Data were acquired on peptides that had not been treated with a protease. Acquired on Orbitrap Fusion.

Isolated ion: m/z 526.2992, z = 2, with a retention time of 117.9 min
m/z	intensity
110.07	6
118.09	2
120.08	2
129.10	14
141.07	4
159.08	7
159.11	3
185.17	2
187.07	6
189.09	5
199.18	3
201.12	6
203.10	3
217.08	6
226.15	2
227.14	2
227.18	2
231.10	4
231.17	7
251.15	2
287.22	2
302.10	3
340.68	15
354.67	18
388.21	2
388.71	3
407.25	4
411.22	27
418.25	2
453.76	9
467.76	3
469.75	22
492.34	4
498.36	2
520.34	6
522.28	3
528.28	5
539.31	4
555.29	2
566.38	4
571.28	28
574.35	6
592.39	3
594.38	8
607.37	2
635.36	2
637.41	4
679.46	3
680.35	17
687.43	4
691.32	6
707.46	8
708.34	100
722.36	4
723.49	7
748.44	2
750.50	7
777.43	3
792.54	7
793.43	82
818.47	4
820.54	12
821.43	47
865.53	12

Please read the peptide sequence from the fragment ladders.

Precursor neutral mass is 1050.584 Da (m/z 526.2992, charge state 2+).

y ions in order from the C-terminus, measured from water plus a proton (19.018):
y1 118.09: +99.07 = V
y2 231.17: +113.08 = L/I
y? 637.41: +406.24 = an unresolved gap
y? 750.50: +113.09 = L/I
y? 865.53: +115.03 = D
End of the y ladder to MH+: 186.06 = tentatively W, or A + D, or E + G, order unknown

In the b series, reading runs from the N-terminus and begins at a proton (1.007):
b? 187.07: +186.06 = tentatively W, or A + D, or E + G, order unknown
b? 302.10: +115.03 = D
b? 571.28: +269.18 = tentatively L/I + R, order unknown
b? 708.34: +137.06 = H
b? 821.43: +113.09 = L/I
Remaining mass between the last b ion and MH+ - H2O: 212.15 = tentatively L/I + V, order unknown

Across the two ladders, b 571.28 to the complement of y 637.41: 156.09 = R

Result: {186.06}DLRHLLV, incomplete where a mass is shown. Leu and Ile weigh the same, so both are written L.

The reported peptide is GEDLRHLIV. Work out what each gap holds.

GE weighs 186.064, for the gap of 186.06.
The whole peptide comes to 1050.582 Da, against 1050.584 measured.

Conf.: 99%
Interpreted peaks:
- y1, 118.09
- y2, 231.17
- y5, 637.41
- y6, 750.50
- y7, 865.53
- b2, 187.07
- b3, 302.10
- b5, 571.28
- b6, 708.34
- b6^2, 354.67
- b7, 821.43
- b7^2, 411.22
- b8^2, 467.76
- b6-NH3, 691.32
- a2, 159.08
- a6, 680.35
- a7, 793.43
- int(LI-CO), 199.18
- int(LI), 227.18
- int(HL), 251.15
- int(LRH), 407.25
- int(LRHL), 520.34
- int(DLRH), 522.28
- Imm-H, 110.07